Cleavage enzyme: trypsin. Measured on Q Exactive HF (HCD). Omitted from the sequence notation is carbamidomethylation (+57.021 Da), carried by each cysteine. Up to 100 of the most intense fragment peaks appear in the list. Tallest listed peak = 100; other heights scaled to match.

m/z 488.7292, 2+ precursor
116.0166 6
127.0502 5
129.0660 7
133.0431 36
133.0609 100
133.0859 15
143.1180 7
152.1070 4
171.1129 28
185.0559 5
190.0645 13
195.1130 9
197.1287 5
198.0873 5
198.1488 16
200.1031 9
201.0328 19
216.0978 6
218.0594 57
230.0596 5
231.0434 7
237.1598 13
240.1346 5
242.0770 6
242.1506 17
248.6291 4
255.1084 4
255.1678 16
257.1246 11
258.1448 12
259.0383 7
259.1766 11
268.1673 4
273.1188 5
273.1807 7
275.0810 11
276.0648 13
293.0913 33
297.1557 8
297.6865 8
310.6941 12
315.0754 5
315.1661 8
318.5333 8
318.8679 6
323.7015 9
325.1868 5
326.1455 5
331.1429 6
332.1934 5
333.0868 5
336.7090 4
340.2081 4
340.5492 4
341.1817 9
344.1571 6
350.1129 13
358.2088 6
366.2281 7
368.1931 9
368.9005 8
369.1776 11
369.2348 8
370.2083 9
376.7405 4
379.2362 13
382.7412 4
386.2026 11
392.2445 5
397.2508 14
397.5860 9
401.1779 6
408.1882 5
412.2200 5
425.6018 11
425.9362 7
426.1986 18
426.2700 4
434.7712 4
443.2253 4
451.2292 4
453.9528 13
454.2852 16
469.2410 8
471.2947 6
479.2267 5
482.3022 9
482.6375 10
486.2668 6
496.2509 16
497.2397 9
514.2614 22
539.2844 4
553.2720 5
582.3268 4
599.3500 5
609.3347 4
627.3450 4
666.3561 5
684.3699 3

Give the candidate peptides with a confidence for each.
IGAQSGLGCN - very high, 99%

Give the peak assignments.
imm. C(cam) 133.0431; y1 133.0609; a2 143.1180; b2 171.1129; int(SGL-H2O) 240.1346; b3 242.1506; int(QSG-H2O) 255.1084; int(GAQ) 257.1246; int(SGL) 258.1448; int(QSG) 273.1188; y2-H2O 275.0810; y2-NH3 276.0648; y2 293.0913; int(SGLG) 315.1661; int(LGC) 331.1429; y3-NH3 333.0868; int(GAQS) 344.1571; y3 350.1129; b4 370.2083; int(QSGL) 386.2026; a6 486.2668; b6-H2O 496.2509; b6-NH3 497.2397; b6 514.2614; a7 599.3500; b7-H2O 609.3347; b7 627.3450; b8-H2O 666.3561; b8 684.3699

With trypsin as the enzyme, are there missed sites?
Zero.